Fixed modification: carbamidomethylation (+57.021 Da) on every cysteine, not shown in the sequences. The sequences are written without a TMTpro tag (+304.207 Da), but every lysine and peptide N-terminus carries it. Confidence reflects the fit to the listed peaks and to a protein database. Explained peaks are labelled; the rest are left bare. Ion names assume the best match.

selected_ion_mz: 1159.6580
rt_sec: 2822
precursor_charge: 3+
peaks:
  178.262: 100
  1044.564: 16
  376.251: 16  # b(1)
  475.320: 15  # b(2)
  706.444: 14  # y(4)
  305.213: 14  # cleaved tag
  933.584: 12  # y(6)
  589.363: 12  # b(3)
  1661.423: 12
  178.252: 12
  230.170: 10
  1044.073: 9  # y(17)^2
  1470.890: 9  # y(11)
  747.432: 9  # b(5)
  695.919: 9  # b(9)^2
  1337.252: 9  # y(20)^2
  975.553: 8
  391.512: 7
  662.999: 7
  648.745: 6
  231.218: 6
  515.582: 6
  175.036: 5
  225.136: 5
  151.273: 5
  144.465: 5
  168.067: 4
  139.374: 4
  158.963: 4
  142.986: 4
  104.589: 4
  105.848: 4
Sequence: AVNASGPGKPSDTSEPVLVEARPGTK
Chance of being right: 0.90
Runners-up: none
Mods: only the fixed ones
Molecular formula: C133[13C]21H257N35[15N]6O48
Precursor mass error: +1.9 ppm
Intensity explained: 36%
Cleavages seen: 9 of 25
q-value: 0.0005
Protein: Myomesin 2 (Myom2, Q14BI5)
Protein's organism: Mus musculus
Measured neutral mass: 3475.952 Da
Residues whose order the peaks leave open: A4-S5, P7-K9, P10-E15, P16-E20, A21-R22, P23-K26

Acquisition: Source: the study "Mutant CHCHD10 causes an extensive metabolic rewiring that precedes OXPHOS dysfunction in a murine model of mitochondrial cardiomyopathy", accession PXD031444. The analysed material came from Mus musculus. The sample: material: heart. Protein digestion was performed with trypsin. Recorded with HCD fragmentation (instrument: Orbitrap Fusion Lumos).